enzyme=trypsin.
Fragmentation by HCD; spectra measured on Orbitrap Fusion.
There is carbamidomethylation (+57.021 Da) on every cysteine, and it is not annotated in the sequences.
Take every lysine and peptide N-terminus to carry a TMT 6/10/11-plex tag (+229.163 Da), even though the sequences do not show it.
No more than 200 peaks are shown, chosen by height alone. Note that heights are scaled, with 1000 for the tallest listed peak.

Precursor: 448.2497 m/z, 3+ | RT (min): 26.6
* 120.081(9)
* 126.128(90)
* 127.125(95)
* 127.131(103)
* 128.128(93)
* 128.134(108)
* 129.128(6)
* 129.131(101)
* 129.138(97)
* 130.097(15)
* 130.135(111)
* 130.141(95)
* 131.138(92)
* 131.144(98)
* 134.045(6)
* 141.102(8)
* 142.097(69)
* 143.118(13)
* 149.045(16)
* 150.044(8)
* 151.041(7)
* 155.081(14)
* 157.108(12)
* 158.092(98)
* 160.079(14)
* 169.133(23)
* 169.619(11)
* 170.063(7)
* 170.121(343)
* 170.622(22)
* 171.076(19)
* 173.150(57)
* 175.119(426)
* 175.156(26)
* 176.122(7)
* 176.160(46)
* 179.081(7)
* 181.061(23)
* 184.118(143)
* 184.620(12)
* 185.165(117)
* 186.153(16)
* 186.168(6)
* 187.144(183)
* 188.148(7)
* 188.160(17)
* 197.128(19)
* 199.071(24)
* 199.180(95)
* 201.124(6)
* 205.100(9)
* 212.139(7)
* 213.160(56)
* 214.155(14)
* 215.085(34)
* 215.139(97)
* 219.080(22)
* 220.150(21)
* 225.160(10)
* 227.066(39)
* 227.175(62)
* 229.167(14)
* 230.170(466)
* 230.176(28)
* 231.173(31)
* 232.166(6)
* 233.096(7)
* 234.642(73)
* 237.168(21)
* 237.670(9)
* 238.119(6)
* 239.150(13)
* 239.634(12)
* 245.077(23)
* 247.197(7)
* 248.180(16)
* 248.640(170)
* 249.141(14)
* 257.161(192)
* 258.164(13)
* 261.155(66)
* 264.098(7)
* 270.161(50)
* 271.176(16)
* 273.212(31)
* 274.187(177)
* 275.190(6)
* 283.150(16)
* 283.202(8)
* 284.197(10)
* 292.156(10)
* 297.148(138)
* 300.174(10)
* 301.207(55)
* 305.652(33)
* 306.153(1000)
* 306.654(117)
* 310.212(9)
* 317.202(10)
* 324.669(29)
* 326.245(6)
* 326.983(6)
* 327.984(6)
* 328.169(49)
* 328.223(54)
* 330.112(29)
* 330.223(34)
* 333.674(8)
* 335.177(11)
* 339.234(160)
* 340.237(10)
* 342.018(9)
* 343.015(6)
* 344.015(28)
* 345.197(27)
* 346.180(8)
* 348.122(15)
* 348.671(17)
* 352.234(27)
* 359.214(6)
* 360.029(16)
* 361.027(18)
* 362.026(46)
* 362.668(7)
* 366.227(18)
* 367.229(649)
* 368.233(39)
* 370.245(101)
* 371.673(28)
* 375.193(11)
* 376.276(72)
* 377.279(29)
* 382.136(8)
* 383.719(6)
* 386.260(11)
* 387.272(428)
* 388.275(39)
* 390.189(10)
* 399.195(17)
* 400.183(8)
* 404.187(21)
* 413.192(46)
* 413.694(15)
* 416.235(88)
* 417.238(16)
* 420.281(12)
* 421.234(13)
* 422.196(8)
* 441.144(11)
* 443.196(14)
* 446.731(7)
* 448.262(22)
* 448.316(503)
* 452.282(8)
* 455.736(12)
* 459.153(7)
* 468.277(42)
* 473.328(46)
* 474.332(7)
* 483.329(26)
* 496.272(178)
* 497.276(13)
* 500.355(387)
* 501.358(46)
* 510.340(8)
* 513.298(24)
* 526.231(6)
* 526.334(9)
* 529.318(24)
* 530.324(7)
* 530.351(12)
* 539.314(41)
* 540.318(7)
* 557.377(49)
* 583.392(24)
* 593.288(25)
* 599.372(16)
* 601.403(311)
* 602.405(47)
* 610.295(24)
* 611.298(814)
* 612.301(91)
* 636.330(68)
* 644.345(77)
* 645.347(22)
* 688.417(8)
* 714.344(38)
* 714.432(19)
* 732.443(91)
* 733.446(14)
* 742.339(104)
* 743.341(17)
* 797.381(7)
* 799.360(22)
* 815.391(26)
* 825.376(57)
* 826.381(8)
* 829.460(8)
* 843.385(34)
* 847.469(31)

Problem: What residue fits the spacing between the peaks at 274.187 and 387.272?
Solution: Between the peaks lies a gap of 113.085, matching leucine or isoleucine (L/I), for which the residue mass is 113.084.

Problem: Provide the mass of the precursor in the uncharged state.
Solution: Mass (neutral) 1341.727 Da, computed as (m/z − 1.00728) × 3.

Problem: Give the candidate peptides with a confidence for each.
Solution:
1) HEDMTLLVR (prob. 99%)

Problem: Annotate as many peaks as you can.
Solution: 175.119 y1, 274.187 y2, 387.272 y3, 500.355 y4, 601.403 y5, 301.207 y5++, 732.443 y6, 847.469 y7, 367.229 b1, 184.118 b1++, 496.272 b2, 248.640 b2++, 611.298 b3, 306.153 b3++, 742.339 b4, 371.673 b4++, 843.385 b5, 422.196 b5++, 157.108 y1-H2O, 158.092 y1-NH3, 257.161 y2-NH3, 370.245 y3-NH3, 483.329 y4-NH3, 583.392 y5-H2O, 714.432 y6-H2O, 829.460 y7-H2O, 239.634 b2-H2O++, 593.288 b3-H2O, 297.148 b3-H2O++, 362.668 b4-H2O++, 825.376 b5-H2O, 413.192 b5-H2O++, 339.234 a1, 468.277 a2, 714.344 a4, 815.391 a5, 185.165 LV-CO internal, 187.144 TL-CO internal, 197.128 TL-H2O internal, 199.180 LL-CO internal, 205.100 MT-CO internal, 213.160 LV internal, 215.085 MT-H2O internal, 215.139 TL internal, 227.066 ED-H2O internal, 227.175 LL internal, 233.096 MT internal, 245.077 ED internal, 310.212 TLL-H2O internal, 326.245 LLV internal, 328.169 MTL-H2O internal, 328.223 TLL internal, 330.112 DMT-H2O internal, 346.180 MTL internal, 348.122 DMT internal, 230.170 cleaved tag, 126.128 tag reporter, 127.125 tag reporter, 127.131 tag reporter, 128.128 tag reporter, 128.134 tag reporter, 129.128 tag reporter, 129.131 tag reporter, 129.138 tag reporter, 130.135 tag reporter, 130.141 tag reporter, 131.138 tag reporter, 131.144 tag reporter, 176.122 y1 isotope, 184.620 b1++ isotope, 186.168 LV-CO internal isotope, 188.148 TL-CO internal isotope, 231.173 cleaved tag isotope, 249.141 b2++ isotope, 258.164 y2-NH3 isotope, 275.190 y2 isotope, 306.654 b3++ isotope, 340.237 a1 isotope, 368.233 b1 isotope, 388.275 y3 isotope, 413.694 b5-H2O++ isotope, 497.276 b2 isotope, 501.358 y4 isotope, 602.405 y5 isotope, 612.301 b3 isotope, 733.446 y6 isotope, 743.341 b4 isotope, 826.381 b5-H2O isotope